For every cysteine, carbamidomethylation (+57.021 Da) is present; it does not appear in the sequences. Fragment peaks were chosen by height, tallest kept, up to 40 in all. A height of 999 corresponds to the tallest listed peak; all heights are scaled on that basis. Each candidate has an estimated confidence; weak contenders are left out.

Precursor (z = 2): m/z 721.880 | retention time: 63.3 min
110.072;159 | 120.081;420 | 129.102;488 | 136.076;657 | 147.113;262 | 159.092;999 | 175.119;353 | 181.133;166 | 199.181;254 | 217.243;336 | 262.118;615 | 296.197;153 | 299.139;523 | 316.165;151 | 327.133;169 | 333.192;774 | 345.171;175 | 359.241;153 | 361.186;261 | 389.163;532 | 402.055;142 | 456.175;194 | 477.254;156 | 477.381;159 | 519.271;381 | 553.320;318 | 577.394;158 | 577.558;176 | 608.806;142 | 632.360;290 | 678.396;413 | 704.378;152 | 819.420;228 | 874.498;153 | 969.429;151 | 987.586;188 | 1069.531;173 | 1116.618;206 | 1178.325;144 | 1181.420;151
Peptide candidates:
- YYELK(+114.04)ASDVLK	secure
PTMs: a diglycine remnant of ubiquitin on K5
Chemical formula: C66H103N15O21
Monoisotopic mass: 1441.7453 Da
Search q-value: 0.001
Protein: Transcriptional regulator SNIP1, contains FHA domain (A0A0F7SWK2)
Protein positions: 233-243
Taxon: Phaffia rhodozyma
Observed mass: 1441.745 Da
Residues whose order the peaks leave open: A6-L10
Annotation: y1-H2O = 129.102, imm(Y) = 136.076, y1 = 147.113, a2 = 299.139, b2 = 327.133, b3 = 456.175, y6 = 632.360, y7 = 874.498, y8 = 987.586, y9 = 1116.618

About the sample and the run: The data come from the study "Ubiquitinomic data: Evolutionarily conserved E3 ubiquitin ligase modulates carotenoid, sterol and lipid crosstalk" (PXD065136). The origin of the sample is Phaffia rhodozyma. Conditions of this sample: strain: CBS 6938; material: cells; time: 12 h culture; extract: K-ε-GG ubiquitin remnant peptide enrichment. Proteins were digested with trypsin. Measured on Q Exactive HF-X (HCD).